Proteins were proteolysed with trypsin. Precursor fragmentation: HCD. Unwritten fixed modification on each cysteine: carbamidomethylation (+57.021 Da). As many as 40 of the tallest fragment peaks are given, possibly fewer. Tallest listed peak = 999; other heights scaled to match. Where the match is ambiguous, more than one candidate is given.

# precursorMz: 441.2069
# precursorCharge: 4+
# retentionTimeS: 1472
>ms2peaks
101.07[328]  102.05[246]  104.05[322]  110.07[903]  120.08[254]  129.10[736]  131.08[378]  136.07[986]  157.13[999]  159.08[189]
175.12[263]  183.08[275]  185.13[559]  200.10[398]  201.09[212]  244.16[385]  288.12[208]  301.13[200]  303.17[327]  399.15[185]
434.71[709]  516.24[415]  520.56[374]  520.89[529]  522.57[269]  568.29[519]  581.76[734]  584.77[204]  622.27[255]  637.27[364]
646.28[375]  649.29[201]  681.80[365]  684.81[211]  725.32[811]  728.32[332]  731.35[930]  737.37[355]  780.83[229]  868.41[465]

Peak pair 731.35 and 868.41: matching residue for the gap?
With a residue mass of 137.06, histidine (H) matches the gap of 137.06.

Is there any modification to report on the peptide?
No, none to report.

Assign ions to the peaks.
157.13  a2
136.07  immonium Y
731.35  y5
110.07  immonium H
725.32  y11++
581.76  y8++
434.71  y6++
185.13  b2
568.29  y4
868.41  y6
200.10  internal AQ
131.08  internal SA-CO
646.28  y9++
681.80  y10++
637.27  y9-H2O++
101.07  immonium Q
303.17  y2
104.05  immonium M
183.08  internal AE-H2O
175.12  y1
102.05  immonium E
780.83  y12-NH3++
201.09  internal AE
288.12  internal SAE
301.13  internal YH
159.08  internal SA

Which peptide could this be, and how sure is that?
{"LAQSAEMYHYQHQR": "very strong"}

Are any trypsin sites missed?
No.

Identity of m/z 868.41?
m/z 868.41 is due to y6, that is, the last 6 residues (HYQHQR), charge 1+.